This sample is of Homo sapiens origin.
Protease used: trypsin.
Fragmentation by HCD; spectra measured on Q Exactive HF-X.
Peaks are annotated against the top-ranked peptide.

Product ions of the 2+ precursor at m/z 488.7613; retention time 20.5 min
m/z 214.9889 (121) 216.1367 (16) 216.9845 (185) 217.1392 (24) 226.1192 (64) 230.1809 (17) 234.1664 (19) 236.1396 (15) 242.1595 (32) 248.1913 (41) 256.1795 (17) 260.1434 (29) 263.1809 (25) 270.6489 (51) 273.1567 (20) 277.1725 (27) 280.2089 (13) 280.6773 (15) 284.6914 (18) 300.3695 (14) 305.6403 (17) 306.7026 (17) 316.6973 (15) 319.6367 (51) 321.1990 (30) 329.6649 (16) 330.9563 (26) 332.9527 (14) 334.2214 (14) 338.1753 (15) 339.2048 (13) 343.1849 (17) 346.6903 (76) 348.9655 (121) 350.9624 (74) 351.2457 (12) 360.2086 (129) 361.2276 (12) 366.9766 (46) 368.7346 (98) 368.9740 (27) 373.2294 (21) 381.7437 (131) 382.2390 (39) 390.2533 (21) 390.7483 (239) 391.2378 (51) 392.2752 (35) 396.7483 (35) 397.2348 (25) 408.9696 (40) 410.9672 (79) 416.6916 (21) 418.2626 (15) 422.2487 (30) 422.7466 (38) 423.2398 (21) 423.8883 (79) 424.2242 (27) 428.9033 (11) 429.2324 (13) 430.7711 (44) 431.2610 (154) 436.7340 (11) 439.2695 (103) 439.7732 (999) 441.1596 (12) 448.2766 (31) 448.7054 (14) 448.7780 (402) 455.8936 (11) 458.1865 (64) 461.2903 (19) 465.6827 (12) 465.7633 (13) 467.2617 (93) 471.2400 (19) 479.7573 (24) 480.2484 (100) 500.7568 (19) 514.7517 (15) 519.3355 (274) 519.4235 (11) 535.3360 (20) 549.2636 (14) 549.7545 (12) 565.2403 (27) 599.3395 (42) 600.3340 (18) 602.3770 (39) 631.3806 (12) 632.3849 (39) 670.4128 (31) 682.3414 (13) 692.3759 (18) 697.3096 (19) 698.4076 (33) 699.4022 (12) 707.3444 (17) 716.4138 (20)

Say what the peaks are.
260.14: b2-NH3; 263.18: y2-NH3; 277.17: b2; 280.21: y2; 334.22: y3-NH3; 339.20: internal PAAV; 351.25: y3; 360.21: b3-H3PO4; 439.77: precursor-H3PO4^2+; 441.16: b3-NH3; 458.19: b3; 479.76: precursor-H2O^2+; 480.25: precursor-NH3^2+; 519.34: y5; 599.34: b6-H3PO4; 602.38: y6-H3PO4; 682.34: y6-H2O; 697.31: b6; 698.41: b7-H3PO4

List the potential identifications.
NR(+6)T(ph)PAAVR(+6) (confidence 99%)